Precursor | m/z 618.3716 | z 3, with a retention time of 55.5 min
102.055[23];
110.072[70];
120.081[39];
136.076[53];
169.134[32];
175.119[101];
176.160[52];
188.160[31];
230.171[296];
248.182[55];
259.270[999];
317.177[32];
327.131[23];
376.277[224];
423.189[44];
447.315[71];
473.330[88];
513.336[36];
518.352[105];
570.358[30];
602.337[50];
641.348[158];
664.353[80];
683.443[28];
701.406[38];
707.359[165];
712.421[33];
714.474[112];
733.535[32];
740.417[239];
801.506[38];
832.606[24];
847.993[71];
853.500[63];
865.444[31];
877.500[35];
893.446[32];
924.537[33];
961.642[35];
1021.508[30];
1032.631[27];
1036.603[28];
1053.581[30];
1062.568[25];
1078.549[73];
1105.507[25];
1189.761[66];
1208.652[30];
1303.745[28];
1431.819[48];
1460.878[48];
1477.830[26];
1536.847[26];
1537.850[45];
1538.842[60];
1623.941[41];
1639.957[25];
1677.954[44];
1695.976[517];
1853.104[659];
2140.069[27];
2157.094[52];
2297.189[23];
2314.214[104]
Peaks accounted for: [(102.06, "imm(E)"), (136.08, "imm(Y)"), (230.17, "intact tag"), (376.28, "y1"), (664.35, "b4"), (733.54, "y2"), (832.61, "y3"), (961.64, "y4"), (1021.51, "b7"), (1189.76, "y6"), (1460.88, "y9"), (1477.83, "b9"), (1853.10, "prec")]
Proposed peptide: (tmt)-YGVDVEEVK(tmt)K(tmt) (0.90)
Modifications: a TMT 6/10/11-plex tag on the N-terminus, a TMT 6/10/11-plex tag on K9 and a TMT 6/10/11-plex tag on K10
Formula: C76[13C]12H144N15[15N]3O24
Calculated mass: 1852.0914 Da
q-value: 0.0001
Source protein: SpoIVD-associated factor A (safA, O32062)
Residues: 19-28
Organism: Bacillus subtilis
Measured neutral mass: 1852.093 Da
Order not shown by the fragments: G2-D4, V5-E6

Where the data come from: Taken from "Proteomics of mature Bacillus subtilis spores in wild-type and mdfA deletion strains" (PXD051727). Taxonomy: Bacillus subtilis PY79. The peptides result from digestion with trypsin. The mass spectrometer used for acquisition was Orbitrap Fusion.